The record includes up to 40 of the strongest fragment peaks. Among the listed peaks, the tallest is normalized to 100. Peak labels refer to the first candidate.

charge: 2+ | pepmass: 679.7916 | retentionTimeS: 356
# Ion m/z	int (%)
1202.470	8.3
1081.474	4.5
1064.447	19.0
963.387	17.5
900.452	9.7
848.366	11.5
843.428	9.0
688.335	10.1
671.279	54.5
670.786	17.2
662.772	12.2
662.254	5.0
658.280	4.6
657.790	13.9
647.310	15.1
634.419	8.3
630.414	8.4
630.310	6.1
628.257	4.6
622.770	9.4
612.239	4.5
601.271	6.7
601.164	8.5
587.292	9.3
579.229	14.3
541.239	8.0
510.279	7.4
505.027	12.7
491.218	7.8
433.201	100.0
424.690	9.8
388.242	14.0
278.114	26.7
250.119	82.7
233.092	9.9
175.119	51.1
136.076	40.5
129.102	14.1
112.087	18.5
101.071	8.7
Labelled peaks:
112.087: Imm-R-17
136.076: Imm-Y
175.119: y1
250.119: a2
278.114: b2
388.242: y3
424.690: y7-17^2+
433.201: y7^2+
541.239: y9^2+
587.292: y5-17
622.770: y10^2+
670.786: precursor-18^2+
671.279: precursor-17^2+
688.335: y6-17
848.366: y7-17
963.387: y8-17
1064.447: y9-17
1081.474: y9
Sequence: NYTDC[Carbamidomethyl]TSEGRR (confidence 99%)
Modified residues: carbamidomethylation on C5; Error: +0.4 ppm; Intensity explained: 72%; Bonds covered: 5 of 10; Protein: Fibronectin (Fn1, P11276); Residues: 430-440; Observed mass: 1357.569 Da; Order not shown by the fragments: T3-D4, C5-E8, G9-R10

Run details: Species of origin: Mus musculus. Conditions of this sample: strain: GAN-KP gastric cancer cells; material: extracellular vesicles from conditioned medium. Protein digestion was performed with trypsin. Instrument: Q Exactive.